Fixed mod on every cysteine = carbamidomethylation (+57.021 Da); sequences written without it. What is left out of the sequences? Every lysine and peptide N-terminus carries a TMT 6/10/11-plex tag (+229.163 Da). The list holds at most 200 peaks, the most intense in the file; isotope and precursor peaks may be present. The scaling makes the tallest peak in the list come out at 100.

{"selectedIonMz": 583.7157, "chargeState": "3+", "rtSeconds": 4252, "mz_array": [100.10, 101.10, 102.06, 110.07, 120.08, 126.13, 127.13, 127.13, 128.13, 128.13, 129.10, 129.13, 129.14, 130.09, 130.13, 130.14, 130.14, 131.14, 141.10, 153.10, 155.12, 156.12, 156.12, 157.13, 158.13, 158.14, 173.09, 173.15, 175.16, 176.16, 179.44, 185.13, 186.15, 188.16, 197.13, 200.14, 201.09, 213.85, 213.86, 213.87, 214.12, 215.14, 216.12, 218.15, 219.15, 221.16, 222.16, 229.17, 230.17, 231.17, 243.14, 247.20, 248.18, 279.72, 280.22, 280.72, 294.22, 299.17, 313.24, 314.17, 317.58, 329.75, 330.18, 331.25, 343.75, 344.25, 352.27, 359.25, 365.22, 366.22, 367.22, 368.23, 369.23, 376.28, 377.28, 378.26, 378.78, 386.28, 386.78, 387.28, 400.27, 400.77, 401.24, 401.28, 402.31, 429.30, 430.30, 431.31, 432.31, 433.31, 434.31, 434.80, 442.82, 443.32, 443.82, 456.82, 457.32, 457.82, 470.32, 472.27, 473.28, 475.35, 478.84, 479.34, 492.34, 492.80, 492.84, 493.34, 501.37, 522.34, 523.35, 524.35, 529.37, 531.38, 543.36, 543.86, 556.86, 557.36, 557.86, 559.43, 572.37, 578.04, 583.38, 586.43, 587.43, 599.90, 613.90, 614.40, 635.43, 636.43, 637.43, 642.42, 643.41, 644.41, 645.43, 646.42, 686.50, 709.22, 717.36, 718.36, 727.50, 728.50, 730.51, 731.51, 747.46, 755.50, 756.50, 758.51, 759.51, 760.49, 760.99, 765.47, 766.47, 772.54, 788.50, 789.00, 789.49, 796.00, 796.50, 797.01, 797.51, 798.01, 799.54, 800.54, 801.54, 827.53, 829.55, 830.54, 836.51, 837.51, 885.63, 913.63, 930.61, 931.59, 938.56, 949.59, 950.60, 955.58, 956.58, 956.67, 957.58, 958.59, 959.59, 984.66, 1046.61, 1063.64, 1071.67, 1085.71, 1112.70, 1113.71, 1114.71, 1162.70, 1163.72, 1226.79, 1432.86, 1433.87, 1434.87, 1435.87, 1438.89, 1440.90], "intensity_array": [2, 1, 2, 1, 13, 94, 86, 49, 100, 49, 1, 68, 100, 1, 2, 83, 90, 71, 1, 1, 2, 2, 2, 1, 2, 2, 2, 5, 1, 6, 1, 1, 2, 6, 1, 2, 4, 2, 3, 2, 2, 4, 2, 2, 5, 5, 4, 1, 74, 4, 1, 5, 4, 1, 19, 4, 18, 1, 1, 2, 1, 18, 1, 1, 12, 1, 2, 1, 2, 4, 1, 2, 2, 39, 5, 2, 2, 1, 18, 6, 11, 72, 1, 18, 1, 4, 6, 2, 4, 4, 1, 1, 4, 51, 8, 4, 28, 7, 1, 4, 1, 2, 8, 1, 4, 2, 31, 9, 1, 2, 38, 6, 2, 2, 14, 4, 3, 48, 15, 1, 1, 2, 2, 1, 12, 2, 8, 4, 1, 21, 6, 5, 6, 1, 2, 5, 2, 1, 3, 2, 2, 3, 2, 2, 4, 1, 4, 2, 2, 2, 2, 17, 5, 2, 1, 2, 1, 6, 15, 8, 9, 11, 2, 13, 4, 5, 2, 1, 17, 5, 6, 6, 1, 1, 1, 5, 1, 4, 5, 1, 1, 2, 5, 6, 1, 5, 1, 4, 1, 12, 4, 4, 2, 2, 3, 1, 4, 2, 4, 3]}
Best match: KVNLAELFK
Posterior probability: 0.99
Could also be: none in contention
Molecular formula: C74[13C]12H144N15[15N]3O19
Precursor mass error: +4.8 ppm
Cleavages seen: 8 of 8
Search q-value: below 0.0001
Protein: Peroxiredoxin-5, mitochondrial (Prdx5, P99029)
Location: 71-79
Neutral mass: 1748.125 Da
Matched peaks: 102.06: immonium E, 120.08: immonium F, 126.13: tag reporter, 127.13: tag reporter, 127.13: tag reporter, 128.13: tag reporter, 128.13: tag reporter, 129.13: tag reporter, 129.14: tag reporter, 130.13: tag reporter, 130.14: tag reporter, 130.14: tag reporter, 131.14: tag reporter, 157.13: internal LA-CO, 173.09: internal AE-CO, 185.13: internal LA, 201.09: internal AE, 214.12: internal VN, 215.14: internal EL-CO, 230.17: tag ion, 231.17: tag ion M+1, 243.14: internal EL, 294.22: b1^2+, 299.17: internal NLA, 314.17: internal LAE, 343.75: b2^2+, 344.25: b2^2+ M+1, 359.25: y1-NH3, 376.28: y1, 377.28: y1 M+1, 400.77: b3^2+, 401.28: b3^2+ M+1, 457.32: b4^2+, 457.82: b4^2+ M+1, 492.84: b5^2+, 493.34: b5^2+ M+1, 523.35: y2, 524.35: y2 M+1, 557.36: b6^2+, 557.86: b6^2+ M+1, 559.43: a1, 578.04: p-NH3^3+, 587.43: b1, 613.90: b7^2+, 614.40: b7^2+ M+1, 636.43: y3, 637.43: y3 M+1, 686.50: b2, 747.46: y4-H2O, 765.47: y4, 766.47: y4 M+1, 772.54: a3, 800.54: b3, 801.54: b3 M+1, 836.51: y5, 837.51: y5 M+1, 885.63: a4, 913.63: b4, 931.59: y6-H2O, 949.59: y6, 950.60: y6 M+1, 956.67: a5, 984.66: b5, 1046.61: y7-NH3, 1063.64: y7, 1085.71: a6, 1113.71: b6, 1114.71: b6 M+1, 1162.70: y8, 1226.79: b7

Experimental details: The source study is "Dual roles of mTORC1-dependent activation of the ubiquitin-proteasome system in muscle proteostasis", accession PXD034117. Species of origin: Mus musculus. Conditions of this sample: material: skeletal muscle. The protease here was trypsin. Spectra from Q Exactive HF.